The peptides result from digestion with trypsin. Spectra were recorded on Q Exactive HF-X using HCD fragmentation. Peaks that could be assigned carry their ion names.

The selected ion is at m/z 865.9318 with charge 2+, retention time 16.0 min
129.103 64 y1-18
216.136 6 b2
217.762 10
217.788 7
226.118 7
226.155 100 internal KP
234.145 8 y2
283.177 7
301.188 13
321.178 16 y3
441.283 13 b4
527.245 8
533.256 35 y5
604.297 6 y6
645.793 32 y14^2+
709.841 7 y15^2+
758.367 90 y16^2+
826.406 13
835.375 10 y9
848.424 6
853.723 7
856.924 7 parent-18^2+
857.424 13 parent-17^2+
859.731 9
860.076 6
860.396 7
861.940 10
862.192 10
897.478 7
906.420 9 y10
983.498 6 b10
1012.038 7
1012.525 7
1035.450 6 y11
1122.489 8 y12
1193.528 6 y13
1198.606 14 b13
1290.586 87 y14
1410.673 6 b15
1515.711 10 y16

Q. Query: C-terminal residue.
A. That is lysine (K).

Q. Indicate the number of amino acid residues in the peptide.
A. 18 residues in total.

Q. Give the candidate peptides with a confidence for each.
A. SKPKPASEASGSAPDSSK [firm]

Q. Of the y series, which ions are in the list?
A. y2, y3, y5, y6, y9, y10, y11, y12, y13, y14, y15 and y16.